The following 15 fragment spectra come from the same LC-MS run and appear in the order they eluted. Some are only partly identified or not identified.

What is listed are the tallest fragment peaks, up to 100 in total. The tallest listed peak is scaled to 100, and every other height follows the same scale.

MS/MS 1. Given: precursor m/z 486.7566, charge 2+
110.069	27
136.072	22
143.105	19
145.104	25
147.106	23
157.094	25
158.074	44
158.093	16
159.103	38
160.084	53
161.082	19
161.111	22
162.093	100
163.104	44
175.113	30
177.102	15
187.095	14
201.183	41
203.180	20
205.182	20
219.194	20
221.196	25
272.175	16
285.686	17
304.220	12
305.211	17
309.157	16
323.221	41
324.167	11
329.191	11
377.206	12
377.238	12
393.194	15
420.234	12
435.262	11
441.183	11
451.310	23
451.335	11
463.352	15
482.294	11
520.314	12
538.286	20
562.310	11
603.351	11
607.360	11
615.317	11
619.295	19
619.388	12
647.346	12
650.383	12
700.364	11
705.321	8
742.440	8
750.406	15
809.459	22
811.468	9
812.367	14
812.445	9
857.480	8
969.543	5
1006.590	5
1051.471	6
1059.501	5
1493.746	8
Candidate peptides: none found
Precursor neutral mass: 971.499 Da

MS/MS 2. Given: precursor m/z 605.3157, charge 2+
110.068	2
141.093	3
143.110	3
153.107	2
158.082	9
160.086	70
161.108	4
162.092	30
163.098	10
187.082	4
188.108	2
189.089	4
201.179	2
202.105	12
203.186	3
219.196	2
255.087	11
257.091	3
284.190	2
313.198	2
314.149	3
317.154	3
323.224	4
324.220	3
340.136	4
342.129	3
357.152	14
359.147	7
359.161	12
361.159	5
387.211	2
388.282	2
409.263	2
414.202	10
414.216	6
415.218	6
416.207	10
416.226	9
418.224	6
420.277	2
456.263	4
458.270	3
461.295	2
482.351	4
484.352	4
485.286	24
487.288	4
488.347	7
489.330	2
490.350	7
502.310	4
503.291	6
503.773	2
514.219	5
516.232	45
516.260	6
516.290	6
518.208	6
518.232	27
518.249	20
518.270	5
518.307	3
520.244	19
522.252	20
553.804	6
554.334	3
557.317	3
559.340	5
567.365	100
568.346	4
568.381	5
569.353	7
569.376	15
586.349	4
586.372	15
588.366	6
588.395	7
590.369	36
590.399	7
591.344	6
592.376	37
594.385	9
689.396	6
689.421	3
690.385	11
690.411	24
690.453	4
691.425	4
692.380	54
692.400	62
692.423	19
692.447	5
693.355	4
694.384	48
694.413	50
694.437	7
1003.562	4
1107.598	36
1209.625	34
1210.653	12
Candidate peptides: unidentified
Precursor neutral mass: 1208.617 Da

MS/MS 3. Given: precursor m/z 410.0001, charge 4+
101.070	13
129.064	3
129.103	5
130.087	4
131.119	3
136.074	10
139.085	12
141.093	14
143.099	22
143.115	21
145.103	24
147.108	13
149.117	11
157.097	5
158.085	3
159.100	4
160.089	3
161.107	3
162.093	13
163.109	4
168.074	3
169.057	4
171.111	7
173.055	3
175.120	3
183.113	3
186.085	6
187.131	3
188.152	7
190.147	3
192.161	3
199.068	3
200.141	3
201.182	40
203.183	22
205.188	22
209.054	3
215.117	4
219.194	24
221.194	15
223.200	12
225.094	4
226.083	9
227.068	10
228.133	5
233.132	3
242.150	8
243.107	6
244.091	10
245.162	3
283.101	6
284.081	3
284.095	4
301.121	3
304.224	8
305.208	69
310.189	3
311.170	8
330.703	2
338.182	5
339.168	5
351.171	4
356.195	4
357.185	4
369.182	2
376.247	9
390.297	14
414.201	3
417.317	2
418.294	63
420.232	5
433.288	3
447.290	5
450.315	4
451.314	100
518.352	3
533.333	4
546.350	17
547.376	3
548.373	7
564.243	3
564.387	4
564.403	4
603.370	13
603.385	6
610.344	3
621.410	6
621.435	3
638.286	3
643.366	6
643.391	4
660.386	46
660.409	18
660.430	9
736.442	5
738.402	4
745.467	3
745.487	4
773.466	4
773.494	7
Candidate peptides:
#1 [+304.2054]-IQGGLQDGLK[+304.2054] (firm, 99%)
Share of listed intensity explained: 39% | Precursor neutral mass: 1635.971 Da | Order not shown by the fragments: none
Annotated peaks: [(451.314, "y1"), (305.208, "tag ion"), (418.294, "b1"), (660.386, "b4"), (546.350, "b2"), (390.297, "a1"), (603.370, "b3"), (101.070, "immonium Q"), (621.410, "y3"), (643.366, "b4-NH3"), (243.107, "int. QGG"), (736.442, "y4"), (228.133, "int. GGL"), (564.403, "y2"), (773.466, "b5"), (610.344, "y9++"), (518.352, "a2"), (547.376, "y2-NH3")]

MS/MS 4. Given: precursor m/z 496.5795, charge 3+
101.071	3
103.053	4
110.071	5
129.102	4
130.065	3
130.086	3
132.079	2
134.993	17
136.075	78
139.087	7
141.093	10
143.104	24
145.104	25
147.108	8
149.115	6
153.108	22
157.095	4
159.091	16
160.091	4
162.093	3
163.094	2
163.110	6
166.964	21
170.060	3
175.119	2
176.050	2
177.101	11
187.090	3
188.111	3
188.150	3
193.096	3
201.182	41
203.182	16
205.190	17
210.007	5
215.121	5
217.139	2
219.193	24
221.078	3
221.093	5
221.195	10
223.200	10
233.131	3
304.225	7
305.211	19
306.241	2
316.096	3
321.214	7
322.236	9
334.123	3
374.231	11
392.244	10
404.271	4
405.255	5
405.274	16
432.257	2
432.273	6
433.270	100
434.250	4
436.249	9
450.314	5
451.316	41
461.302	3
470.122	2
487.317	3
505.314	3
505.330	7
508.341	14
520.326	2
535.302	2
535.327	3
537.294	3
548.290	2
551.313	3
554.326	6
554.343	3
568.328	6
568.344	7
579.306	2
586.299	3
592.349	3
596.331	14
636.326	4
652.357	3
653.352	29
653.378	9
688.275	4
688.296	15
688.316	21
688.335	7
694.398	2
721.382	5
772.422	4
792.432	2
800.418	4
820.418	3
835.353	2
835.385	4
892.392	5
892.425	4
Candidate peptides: none found
Precursor neutral mass: 1486.717 Da

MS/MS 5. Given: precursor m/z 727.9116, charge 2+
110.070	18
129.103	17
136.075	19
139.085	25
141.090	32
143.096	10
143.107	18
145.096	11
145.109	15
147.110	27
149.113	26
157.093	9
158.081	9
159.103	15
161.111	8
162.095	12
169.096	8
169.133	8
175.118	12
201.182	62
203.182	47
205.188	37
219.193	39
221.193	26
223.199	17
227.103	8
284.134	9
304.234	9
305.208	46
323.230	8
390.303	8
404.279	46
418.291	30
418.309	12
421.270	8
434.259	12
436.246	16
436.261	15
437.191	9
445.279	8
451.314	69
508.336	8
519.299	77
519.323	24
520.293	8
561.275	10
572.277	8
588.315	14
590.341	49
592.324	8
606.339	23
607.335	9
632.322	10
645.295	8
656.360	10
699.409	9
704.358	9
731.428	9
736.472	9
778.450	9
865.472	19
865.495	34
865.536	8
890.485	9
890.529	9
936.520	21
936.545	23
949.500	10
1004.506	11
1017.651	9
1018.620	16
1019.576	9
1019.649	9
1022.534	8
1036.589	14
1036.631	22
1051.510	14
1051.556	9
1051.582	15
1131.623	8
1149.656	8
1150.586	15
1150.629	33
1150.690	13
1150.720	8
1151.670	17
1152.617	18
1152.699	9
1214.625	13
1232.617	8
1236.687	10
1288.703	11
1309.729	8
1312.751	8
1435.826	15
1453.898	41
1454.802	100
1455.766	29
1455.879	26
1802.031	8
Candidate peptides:
#1 [+304.2054]-VDAPWMK[+304.2054] (tentative, 40%)
#2 something unlisted (tentative, 60%)
Precursor neutral mass: 1453.809 Da
Annotated peaks: [(519.299, "b2"), (451.314, "y1"), (590.341, "b3"), (305.208, "tag ion"), (404.279, "b1"), (865.495, "y4"), (936.520, "y5"), (1004.506, "b6"), (1051.556, "y6")]

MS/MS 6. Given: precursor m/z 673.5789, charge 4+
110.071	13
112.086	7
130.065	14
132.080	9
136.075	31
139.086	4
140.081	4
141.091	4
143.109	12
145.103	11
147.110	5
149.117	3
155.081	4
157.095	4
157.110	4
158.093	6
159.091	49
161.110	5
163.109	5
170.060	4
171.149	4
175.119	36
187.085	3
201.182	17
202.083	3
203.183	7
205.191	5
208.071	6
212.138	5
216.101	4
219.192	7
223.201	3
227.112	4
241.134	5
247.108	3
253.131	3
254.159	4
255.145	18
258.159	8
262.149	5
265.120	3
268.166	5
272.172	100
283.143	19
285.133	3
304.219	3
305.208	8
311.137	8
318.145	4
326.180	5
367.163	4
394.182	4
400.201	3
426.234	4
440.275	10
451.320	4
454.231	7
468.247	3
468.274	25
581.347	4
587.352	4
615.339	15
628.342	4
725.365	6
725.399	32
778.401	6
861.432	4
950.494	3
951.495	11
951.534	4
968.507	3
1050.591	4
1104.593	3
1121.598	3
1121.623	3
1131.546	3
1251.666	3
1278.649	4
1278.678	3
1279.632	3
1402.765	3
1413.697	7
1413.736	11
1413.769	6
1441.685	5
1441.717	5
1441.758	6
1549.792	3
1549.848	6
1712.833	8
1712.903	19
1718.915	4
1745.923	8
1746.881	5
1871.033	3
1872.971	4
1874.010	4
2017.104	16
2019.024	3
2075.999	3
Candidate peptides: no reliable match
Precursor neutral mass: 2690.286 Da

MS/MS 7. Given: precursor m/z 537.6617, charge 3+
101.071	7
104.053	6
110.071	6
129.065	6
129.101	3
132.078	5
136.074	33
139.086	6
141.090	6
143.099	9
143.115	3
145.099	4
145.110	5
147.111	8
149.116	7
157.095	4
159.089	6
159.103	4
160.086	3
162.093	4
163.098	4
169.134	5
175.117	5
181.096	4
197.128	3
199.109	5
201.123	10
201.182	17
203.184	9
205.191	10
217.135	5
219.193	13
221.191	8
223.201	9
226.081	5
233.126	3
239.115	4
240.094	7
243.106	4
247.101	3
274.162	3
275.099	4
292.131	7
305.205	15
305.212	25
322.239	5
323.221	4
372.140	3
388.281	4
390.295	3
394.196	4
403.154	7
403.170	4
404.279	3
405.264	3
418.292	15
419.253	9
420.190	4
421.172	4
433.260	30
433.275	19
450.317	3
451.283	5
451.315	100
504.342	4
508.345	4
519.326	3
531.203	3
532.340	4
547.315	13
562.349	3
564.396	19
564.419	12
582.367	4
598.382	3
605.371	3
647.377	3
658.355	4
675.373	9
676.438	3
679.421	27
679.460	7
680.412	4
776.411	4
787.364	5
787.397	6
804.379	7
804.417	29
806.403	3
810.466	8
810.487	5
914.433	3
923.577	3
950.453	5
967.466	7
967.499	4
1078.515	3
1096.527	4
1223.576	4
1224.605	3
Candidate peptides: not identified
Precursor neutral mass: 1609.963 Da

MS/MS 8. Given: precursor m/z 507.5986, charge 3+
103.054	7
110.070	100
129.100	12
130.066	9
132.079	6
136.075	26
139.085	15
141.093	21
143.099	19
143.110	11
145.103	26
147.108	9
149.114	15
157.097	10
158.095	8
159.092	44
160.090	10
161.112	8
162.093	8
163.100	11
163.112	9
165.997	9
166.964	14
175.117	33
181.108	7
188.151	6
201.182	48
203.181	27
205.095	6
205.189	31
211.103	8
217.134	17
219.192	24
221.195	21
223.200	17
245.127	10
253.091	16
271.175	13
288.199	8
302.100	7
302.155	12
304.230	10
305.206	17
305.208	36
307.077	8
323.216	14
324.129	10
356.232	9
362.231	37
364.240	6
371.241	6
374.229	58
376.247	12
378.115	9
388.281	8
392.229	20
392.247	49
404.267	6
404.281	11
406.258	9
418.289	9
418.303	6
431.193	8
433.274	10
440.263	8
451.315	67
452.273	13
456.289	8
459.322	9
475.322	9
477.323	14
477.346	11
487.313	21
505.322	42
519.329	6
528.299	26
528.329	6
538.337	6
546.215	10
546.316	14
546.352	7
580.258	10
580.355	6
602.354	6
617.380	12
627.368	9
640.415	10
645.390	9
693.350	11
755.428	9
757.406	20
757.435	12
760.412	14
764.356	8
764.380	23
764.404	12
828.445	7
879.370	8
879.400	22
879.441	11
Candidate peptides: unidentified
Precursor neutral mass: 1519.774 Da

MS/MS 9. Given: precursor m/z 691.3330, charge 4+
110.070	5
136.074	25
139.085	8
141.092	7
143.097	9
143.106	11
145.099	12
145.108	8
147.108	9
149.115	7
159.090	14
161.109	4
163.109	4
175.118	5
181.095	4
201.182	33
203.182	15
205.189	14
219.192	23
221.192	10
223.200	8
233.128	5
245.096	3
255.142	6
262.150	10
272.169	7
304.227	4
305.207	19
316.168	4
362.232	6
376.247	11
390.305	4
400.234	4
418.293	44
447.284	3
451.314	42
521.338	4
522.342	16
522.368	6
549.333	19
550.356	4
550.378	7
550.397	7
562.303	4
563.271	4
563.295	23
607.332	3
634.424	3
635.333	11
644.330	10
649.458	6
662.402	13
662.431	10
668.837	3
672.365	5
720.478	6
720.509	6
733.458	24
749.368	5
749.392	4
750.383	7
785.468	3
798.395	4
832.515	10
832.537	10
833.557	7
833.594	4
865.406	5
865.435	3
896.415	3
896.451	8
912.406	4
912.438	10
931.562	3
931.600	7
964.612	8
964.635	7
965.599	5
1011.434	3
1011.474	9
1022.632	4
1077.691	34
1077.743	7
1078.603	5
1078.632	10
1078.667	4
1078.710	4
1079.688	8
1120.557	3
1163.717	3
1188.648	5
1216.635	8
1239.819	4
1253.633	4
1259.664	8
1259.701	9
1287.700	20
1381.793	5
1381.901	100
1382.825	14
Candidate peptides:
#1 [+304.2054]-GTWERPGGAAPM[+15.9949]GYDFWYQPR (firm, 99%)
Share of listed intensity explained: 17% | From protein: Methanethiol oxidase (SELENBP1, A0ABI7Z859) | Location: 184-204 | Taxon: Felis catus | Precursor neutral mass: 2761.303 Da | Order not shown by the fragments: T2-A9, P11-Y14
Annotated peaks: [(136.074, "immonium Y"), (563.295, "y4"), (1287.700, "b10"), (159.090, "immonium W"), (635.333, "b10-H2O++"), (644.330, "b10++"), (1011.474, "y7"), (896.451, "y6"), (1216.635, "b9"), (272.169, "y2"), (255.142, "y2-NH3"), (362.232, "b1"), (1188.648, "a9"), (749.368, "y5"), (175.118, "y1"), (400.234, "y3")]
Likely also present: [+304.2054]-LMLAVVK[+304.2054] (2+, m/z 691.45): y1 451.314, b2 549.333, y3 649.458, b4 733.458, b6 931.600, y6 964.612

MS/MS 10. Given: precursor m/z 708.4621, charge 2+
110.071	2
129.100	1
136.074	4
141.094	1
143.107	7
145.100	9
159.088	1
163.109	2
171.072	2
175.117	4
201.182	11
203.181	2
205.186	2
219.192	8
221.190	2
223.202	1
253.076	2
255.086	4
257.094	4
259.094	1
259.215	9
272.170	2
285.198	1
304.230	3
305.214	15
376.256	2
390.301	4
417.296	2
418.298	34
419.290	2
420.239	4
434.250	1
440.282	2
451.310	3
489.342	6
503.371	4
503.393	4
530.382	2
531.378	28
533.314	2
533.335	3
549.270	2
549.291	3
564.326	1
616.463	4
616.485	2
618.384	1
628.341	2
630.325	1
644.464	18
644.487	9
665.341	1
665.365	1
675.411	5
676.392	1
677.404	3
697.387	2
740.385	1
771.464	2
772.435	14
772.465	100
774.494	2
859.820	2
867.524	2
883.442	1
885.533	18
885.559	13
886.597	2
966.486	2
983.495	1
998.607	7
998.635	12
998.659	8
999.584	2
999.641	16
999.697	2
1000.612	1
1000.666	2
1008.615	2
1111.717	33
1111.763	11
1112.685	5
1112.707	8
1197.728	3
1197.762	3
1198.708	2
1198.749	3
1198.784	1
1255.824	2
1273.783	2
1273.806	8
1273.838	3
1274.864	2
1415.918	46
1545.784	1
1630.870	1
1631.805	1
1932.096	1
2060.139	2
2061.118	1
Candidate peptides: no peptide assigned
Precursor neutral mass: 1414.910 Da

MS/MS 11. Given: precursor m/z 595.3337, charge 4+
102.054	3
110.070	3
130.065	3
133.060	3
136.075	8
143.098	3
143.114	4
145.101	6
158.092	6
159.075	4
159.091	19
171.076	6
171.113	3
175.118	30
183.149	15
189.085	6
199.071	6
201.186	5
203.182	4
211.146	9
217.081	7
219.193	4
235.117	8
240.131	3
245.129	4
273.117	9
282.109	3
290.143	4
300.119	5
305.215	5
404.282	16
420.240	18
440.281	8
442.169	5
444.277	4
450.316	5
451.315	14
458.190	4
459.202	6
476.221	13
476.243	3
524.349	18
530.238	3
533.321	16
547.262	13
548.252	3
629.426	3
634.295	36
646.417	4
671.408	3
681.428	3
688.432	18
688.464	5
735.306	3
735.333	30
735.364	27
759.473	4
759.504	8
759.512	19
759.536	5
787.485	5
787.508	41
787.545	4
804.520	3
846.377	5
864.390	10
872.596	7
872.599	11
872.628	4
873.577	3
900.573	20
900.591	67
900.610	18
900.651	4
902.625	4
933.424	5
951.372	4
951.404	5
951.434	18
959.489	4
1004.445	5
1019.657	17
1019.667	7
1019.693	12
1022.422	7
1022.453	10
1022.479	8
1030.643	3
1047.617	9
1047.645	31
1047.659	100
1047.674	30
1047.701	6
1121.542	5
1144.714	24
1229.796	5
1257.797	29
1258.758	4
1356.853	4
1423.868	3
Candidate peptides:
#1 [+304.2054]-RVQVLFPIVASETSAWDR (firm, 99%)
Share of listed intensity explained: 57% | From protein: Collagen alpha-4(VI) chain-like (COL6A3, A0ABI7ZRI3) | Location: 1898-1915 | Taxon: Felis catus | Precursor neutral mass: 2377.306 Da | Order not shown by the fragments: V2-Q3
Annotated peaks: [(1047.659, "b6"), (900.591, "b5"), (787.508, "b4"), (634.295, "y5"), (175.118, "y1"), (735.333, "y6"), (1257.797, "b8"), (1144.714, "b7"), (159.091, "immonium W"), (759.512, "a4"), (688.432, "b3"), (183.149, "int. PI-CO"), (476.221, "y3"), (547.262, "y4"), (864.390, "y7"), (1022.453, "y9"), (211.146, "int. PI"), (273.117, "y2-NH3"), (217.081, "int. SE"), (872.596, "a5"), (1019.667, "a6"), (199.071, "int. SE-H2O"), (171.076, "int. TS-H2O"), (459.202, "y3-NH3"), (158.092, "y1-NH3"), (189.085, "int. TS"), (951.404, "y8"), (1004.445, "y9-H2O"), (1229.796, "a8"), (1121.542, "y10"), (933.424, "y8-H2O"), (846.377, "y7-H2O"), (159.075, "int. AS"), (245.129, "int. FP"), (959.489, "y17++"), (290.143, "y2"), (1356.853, "b9"), (530.238, "y4-NH3"), (171.113, "int. VA"), (102.054, "immonium E"), (671.408, "b3-NH3"), (1030.643, "b6-NH3")]

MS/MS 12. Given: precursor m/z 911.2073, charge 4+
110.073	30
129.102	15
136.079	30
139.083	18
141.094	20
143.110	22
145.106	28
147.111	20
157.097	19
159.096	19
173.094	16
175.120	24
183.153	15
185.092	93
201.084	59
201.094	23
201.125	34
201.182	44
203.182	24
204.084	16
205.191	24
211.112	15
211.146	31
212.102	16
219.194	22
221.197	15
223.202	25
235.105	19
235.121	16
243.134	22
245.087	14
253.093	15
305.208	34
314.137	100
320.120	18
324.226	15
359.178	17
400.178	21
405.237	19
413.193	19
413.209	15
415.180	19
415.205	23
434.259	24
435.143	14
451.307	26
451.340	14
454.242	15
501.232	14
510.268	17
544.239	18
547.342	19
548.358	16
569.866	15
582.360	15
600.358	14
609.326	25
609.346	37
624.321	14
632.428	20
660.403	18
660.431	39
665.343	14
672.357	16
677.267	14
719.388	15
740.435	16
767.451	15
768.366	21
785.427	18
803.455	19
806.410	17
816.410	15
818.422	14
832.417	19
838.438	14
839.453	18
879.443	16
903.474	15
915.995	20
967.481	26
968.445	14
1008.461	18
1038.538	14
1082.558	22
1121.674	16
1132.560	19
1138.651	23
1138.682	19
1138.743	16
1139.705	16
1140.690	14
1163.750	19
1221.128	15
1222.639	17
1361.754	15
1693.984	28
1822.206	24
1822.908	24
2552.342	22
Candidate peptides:
#1 [+42.0106]-AAEVDFGDLELFEAFDHPEESIPK[+304.2054]PVHTR (fair, 75%)
#2 something unlisted (speculative, 25%)
Precursor neutral mass: 3640.800 Da
Annotated peaks: [(314.137, "b3"), (185.092, "b2"), (609.346, "y5"), (110.073, "immonium H"), (1693.984, "y12"), (175.120, "y1"), (1082.558, "y16++"), (915.995, "y13++"), (1138.682, "y7"), (415.180, "int. AEVD"), (157.097, "a2"), (1121.674, "y7-NH3"), (413.209, "b4"), (1038.538, "y15-NH3++")]

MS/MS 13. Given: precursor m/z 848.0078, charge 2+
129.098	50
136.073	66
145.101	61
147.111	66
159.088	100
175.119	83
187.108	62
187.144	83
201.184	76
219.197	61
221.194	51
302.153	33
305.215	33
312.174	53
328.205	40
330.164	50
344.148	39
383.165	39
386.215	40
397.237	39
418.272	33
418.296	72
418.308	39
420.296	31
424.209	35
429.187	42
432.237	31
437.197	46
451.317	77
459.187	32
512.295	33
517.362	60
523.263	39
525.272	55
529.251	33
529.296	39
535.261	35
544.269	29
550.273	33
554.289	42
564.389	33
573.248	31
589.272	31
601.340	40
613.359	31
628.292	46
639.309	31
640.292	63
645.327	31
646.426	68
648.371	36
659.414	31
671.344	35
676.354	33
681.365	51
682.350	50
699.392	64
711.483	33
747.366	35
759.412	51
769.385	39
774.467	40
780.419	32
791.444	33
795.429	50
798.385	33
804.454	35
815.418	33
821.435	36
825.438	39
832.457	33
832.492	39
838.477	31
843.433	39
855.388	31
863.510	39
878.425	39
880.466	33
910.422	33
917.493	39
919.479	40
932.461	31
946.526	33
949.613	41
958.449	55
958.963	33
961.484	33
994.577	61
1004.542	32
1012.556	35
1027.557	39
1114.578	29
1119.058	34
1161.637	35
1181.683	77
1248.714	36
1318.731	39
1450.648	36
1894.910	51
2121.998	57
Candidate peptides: unidentified
Precursor neutral mass: 1694.001 Da

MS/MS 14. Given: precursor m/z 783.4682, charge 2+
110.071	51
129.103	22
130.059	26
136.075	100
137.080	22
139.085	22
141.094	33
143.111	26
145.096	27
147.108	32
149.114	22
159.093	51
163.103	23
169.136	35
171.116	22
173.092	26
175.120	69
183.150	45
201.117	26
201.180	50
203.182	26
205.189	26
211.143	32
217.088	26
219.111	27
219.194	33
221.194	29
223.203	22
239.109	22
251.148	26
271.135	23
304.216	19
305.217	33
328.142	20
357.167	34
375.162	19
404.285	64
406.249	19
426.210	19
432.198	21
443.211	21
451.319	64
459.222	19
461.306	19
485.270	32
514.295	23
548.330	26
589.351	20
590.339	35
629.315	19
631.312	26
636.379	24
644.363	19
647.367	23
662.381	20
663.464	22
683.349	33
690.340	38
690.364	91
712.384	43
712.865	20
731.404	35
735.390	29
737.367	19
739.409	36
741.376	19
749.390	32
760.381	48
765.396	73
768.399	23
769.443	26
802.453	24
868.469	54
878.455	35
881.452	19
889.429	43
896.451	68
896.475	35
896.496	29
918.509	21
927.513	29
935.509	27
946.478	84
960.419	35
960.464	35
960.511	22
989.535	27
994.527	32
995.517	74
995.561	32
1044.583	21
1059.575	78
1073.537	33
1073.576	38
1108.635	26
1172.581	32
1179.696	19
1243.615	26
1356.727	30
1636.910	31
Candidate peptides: no peptide assigned
Precursor neutral mass: 1564.922 Da

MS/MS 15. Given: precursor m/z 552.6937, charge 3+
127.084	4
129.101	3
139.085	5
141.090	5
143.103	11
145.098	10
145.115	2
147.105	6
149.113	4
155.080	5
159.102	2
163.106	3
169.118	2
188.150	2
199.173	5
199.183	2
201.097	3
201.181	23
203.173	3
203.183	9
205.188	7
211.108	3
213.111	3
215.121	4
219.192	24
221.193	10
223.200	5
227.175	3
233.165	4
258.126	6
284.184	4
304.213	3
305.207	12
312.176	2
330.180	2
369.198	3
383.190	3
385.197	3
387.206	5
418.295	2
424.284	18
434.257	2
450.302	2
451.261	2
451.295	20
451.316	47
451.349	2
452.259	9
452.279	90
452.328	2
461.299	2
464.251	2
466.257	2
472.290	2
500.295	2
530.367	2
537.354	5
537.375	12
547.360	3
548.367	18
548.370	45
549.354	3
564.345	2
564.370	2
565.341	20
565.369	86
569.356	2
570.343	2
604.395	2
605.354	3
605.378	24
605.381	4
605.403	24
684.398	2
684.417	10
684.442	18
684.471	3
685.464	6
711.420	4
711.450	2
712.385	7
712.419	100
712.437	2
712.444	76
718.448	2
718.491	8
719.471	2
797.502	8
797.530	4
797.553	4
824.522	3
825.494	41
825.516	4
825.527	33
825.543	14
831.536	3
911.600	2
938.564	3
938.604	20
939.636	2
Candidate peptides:
#1 [+304.2054]-FLFILLGPK[+304.2054] (good, 90%)
Share of listed intensity explained: 35% | From protein: Anion exchange protein (SLC4A4, A0ABI7XV37) | Location: 390-398 | Taxon: Felis catus | Precursor neutral mass: 1655.059 Da | Order not shown by the fragments: none
Annotated peaks: [(452.279, "b1"), (565.369, "b2"), (451.316, "y1"), (548.370, "y2"), (605.403, "y3"), (938.604, "b5"), (684.442, "a3"), (424.284, "a1"), (537.375, "a2"), (825.516, "b4"), (547.360, "b2-H2O"), (712.437, "b3")]

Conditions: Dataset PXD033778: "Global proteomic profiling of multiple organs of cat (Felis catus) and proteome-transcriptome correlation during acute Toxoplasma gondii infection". Biological source: Felis catus. Recorded for this sample: time: 7 days post-infection. The enzyme used for digestion was trypsin. Spectra from TripleTOF 5600.